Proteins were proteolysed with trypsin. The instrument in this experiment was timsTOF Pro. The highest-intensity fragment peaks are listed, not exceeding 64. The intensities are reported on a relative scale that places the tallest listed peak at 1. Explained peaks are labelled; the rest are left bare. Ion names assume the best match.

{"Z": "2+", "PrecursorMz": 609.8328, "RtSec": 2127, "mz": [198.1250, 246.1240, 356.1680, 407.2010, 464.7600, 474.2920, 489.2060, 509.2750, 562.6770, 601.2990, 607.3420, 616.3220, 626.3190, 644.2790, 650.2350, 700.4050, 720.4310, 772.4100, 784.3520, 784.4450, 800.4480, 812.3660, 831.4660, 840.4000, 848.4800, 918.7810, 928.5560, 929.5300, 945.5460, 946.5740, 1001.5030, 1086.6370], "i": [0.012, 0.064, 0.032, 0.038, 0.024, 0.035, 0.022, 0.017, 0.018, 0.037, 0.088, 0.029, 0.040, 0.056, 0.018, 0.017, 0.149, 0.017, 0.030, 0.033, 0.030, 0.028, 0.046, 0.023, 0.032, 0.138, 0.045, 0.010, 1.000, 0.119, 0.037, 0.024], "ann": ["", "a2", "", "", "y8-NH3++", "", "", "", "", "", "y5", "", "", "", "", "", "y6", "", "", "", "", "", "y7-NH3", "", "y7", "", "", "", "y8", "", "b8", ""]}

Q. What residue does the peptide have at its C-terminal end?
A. K = lysine.

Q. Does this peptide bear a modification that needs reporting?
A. No.

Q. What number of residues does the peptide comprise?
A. 10 amino acid residues.

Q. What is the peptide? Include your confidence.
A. SWPQIFELAK 0.99

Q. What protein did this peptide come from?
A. Lysosomal Pro-X carboxypeptidase (AM588_10010611, A0A0W8DI44), residues 320 to 329; the same sequence is also encoded elsewhere (other genes: 4).

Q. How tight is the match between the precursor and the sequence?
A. Against the calculated m/z of 609.8295, the error is +5.4 ppm.